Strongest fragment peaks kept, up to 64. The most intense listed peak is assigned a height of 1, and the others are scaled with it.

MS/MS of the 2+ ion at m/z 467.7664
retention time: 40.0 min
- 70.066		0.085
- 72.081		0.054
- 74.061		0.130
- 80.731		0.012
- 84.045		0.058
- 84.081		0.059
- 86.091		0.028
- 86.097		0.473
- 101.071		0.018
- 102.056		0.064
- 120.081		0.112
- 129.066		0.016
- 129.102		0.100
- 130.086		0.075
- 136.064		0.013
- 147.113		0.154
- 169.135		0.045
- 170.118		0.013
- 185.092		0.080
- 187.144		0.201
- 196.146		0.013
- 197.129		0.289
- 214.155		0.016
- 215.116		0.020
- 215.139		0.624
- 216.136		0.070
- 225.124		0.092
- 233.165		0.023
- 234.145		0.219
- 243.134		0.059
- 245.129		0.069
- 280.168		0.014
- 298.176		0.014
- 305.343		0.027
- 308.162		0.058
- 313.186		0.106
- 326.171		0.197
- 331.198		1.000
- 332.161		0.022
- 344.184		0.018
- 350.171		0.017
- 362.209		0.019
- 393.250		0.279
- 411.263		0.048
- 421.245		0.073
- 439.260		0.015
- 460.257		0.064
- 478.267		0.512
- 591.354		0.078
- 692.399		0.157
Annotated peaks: 70.066: imm(P); 74.061: imm(T); 84.045: imm(E-18); 84.081: imm(K-17); 86.097: imm(L/I); 102.056: a1; 120.081: imm(F); 129.102: y1-18; 130.086: y1-17; 147.113: y1; 185.092: internal PS; 215.139: a2; 216.136: y2-18; 225.124: b2-18; 234.145: y2; 243.134: b2; 245.129: internal FP; 313.186: y3-18; 326.171: b3-18; 331.198: y3; 332.161: internal FPS; 344.184: b3; 362.209: internal TLF; 439.260: b4-18; 460.257: y4-18; 478.267: y4; 591.354: y5; 692.399: y6
Best candidate: ELTLFPSK [99%]
Theoretical neutral mass: 933.5171 Da
Matched intensity: 78%
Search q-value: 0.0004
Observed mass: 933.518 Da
Residues whose order the peaks leave open: E1-L2

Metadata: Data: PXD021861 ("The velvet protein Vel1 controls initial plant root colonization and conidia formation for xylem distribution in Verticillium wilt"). Sample origin: Verticillium dahliae JR2. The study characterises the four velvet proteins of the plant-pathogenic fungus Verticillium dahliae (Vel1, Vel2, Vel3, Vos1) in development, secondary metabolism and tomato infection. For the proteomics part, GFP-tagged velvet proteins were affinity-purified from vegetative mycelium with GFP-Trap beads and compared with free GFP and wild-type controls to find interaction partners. Conditions of this sample: strain: JR2; material: vegetative mycelium; medium: potato dextrose medium; time: 72 h growth; extract: GFP-Trap affinity pull-down eluate. Protease: trypsin. Spectra from Q Exactive HF, fragmentation method HCD.